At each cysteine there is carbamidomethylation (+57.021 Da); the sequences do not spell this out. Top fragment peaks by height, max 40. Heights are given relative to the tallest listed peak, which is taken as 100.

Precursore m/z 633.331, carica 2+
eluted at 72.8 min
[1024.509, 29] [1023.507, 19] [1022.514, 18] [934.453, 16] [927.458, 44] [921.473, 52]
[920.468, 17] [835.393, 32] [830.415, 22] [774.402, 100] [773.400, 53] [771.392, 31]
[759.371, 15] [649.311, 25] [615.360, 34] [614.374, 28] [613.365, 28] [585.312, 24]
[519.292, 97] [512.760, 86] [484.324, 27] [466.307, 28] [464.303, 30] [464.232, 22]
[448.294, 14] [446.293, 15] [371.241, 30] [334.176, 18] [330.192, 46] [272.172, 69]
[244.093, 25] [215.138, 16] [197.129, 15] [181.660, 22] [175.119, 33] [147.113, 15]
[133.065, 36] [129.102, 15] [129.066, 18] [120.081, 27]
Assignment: AGLPPATYFSGGK
Estimated probability: 0.99
PTMs: none
Elemental formula: C59H88N14O17
Calculated mass: 1264.6452 Da
Explained intensity: 21%
Backbone bonds with an ion: 5 of 12
Protein: Glycerol kinase (glpK, P9WPK1)
Location: 139-151
Peaks accounted for: 120.081 = immonium F, 129.066 = b2, 129.102 = y1-H2O, 147.113 = y1, 464.232 = y9^2+, 512.760 = y10^2+, 759.371 = y7, 927.458 = y9, 1024.509 = y10

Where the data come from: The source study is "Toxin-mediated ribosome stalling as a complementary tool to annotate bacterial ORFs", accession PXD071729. Species sampled: Mycobacterium tuberculosis H37Rv. Protein digestion was performed with trypsin. The experiment used Orbitrap Eclipse as its mass spectrometer.